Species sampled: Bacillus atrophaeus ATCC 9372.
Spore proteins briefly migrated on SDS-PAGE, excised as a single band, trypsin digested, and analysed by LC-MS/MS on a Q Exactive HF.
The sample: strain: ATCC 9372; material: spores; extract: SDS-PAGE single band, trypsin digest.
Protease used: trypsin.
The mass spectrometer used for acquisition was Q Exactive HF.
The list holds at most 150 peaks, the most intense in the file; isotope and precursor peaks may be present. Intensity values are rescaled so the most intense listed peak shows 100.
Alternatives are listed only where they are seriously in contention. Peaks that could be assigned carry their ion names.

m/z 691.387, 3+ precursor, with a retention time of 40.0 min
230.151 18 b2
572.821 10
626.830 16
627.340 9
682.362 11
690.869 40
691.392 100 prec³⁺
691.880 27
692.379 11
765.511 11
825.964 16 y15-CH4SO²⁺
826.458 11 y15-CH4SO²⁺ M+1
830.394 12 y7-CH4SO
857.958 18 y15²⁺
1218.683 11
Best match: TKKPVVLAVNKLDNTEM[+15.9949]R
How sure: uncertain
Measured neutral mass: 2071.139 Da